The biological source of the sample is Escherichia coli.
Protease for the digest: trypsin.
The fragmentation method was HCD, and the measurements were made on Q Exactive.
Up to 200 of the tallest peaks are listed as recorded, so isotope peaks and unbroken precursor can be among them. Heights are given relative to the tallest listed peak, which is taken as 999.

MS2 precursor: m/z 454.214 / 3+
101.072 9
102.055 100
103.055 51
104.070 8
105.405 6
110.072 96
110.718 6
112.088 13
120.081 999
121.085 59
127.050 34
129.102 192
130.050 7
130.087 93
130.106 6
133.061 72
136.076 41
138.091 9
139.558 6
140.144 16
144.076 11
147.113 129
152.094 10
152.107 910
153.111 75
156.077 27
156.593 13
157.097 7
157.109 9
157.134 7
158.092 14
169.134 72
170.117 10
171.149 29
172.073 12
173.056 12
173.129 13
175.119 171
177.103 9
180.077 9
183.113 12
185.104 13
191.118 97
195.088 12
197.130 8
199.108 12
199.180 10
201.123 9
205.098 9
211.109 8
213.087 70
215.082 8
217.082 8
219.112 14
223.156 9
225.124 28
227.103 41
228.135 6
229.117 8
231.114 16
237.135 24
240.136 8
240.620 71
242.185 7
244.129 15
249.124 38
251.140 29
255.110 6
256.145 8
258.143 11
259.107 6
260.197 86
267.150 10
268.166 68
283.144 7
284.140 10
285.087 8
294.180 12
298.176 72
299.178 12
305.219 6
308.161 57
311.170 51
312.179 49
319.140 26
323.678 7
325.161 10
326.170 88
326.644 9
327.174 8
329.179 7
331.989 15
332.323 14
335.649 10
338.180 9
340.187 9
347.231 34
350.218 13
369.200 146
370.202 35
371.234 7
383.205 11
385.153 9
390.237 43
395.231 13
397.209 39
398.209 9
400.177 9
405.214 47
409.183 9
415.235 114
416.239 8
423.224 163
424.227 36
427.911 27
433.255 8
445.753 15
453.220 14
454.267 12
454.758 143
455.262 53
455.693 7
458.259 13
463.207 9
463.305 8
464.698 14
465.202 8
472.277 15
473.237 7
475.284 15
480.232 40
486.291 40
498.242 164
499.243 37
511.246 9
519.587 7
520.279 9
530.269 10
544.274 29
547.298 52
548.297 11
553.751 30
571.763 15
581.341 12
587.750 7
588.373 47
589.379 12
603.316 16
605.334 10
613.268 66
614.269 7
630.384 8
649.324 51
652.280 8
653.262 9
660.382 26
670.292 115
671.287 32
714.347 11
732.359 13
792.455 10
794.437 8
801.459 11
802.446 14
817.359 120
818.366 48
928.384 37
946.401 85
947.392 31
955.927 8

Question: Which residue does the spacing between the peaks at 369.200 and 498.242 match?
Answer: Peak-to-peak difference 129.042; matches glutamate (E), residue mass 129.043.

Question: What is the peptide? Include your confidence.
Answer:
#1 FAK[Crotonyl]EFGDEGHR (very high)

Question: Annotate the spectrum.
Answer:
y1 175.119
y2 312.179
y2^2 156.593
y3 369.200
y3^2 185.104
y4 498.242
y5 613.268
y6 670.292
y6^2 335.649
y7 817.359
y7^2 409.183
y8 946.401
y9^2 571.763
b2 219.112
b3 415.235
b4 544.274
y1-H2O 157.109
y1-NH3 158.092
y4-H2O 480.232
y4-H2O^2 240.620
y6-H2O 652.280
y6-NH3 653.262
y6-H2O^2 326.644
y7-H2O^2 400.177
y8-H2O 928.384
y8-H2O^2 464.698
a2 191.118
GD internal 173.056
FG-CO internal 177.103
GH internal 195.088
FG internal 205.098
AK[Crotonyl] internal 268.166
K[Crotonyl]E-CO internal 298.176
K[Crotonyl]E-H2O internal 308.161
K[Crotonyl]E internal 326.170
AK[Crotonyl]E internal 397.209
K[Crotonyl]EF internal 473.237
Imm-E 102.055
Imm-H 110.072
Imm-R-NH3 112.088
Imm-F 120.081
Imm-F 13C 121.085
K[Crotonyl]E-CO internal 13C 299.178
K[Crotonyl]E internal 13C 327.174
y3 13C 370.202
AK[Crotonyl]E internal 13C 398.209
b3 13C 416.239
y8-H2O^2 13C 465.202
y4 13C 499.243
y5 13C 614.269
y7 13C 818.366

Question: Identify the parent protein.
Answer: Hydrogenase-2 small chain (hybO, P69743), residues 243 to 253.

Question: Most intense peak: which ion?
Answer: The peak at m/z 120.081 is Imm-F: the immonium ion of phenylalanine.

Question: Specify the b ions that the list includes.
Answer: b2, b3 and b4.